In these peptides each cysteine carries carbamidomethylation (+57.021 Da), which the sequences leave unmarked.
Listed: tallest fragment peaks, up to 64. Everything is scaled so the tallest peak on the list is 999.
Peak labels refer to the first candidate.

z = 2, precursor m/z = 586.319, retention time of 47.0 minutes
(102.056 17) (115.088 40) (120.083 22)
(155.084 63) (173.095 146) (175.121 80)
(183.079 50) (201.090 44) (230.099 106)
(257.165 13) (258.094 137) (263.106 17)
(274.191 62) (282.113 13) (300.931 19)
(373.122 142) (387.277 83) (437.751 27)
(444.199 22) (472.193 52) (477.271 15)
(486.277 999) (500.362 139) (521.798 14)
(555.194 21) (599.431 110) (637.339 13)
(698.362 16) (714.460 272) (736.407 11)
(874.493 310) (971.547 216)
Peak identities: y1 +R = 175.12; y2 +V = 274.19; y3 +I = 387.28; y4 +L = 500.36; y5 +V = 599.43; y6 +D = 714.46; y7 +C = 874.49; y7^2 = 437.75; y8 +P = 971.55; y8^2 = 486.28; y9^2 +A = 521.80; b2 +EA = 201.09; y2-NH3 = 257.17; y8-H2O^2 = 477.27; b2-H2O = 183.08; b5-H2O = 555.19; a1 = 102.06; a2 = 173.10; internal PC-CO = 230.10; internal PC = 258.09; internal PCD = 373.12; internal PCDV = 472.19; internal PCDVLI = 698.36
Matches:
1. EAPCDVLIVR | confident
Modified residues: only the fixed ones
Chemical formula: C50H86N14O16S
Calculated monoisotopic mass: 1170.6067 Da
Cleavages seen: 9 of 9
Stretches of unproven order: none

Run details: Recorded for this sample: material: bacterial cells; medium: meat simulation medium; time: exponential growth phase. Enzyme used for proteolysis: trypsin. The peptide ions were fragmented by HCD; the mass spectrometer was Q Exactive HF-X.